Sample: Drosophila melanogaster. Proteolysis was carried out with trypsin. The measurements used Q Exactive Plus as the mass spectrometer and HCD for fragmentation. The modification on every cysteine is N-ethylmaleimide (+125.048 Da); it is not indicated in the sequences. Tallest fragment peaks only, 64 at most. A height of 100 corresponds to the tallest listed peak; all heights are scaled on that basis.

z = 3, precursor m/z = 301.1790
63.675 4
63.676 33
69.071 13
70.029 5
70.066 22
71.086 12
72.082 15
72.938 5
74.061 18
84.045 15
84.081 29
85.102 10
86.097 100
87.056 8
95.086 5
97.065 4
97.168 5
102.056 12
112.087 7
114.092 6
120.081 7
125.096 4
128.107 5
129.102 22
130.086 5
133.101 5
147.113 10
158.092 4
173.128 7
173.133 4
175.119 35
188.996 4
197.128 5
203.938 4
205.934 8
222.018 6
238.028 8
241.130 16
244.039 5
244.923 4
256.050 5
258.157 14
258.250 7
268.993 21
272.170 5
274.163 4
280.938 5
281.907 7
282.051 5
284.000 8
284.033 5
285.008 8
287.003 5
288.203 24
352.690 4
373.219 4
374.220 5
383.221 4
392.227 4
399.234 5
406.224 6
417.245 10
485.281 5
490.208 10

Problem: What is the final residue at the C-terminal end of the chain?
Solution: Arginine, symbol R.

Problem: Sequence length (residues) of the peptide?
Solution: 7 residues in total.

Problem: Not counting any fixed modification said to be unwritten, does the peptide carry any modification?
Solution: Nope.

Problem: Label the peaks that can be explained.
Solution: a1 74.061; immonium E-18 84.045; immonium L/I 86.097; immonium N 87.056; immonium E 102.056; immonium R-17 112.087; y1-17 158.092; y1 175.119; b2-17 241.130; b2 258.157; y2 288.203; y6-17^2 392.227; y3-18 399.234; y3 417.245; b4 485.281

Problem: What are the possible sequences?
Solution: TRINELR
Assignment confidence: strong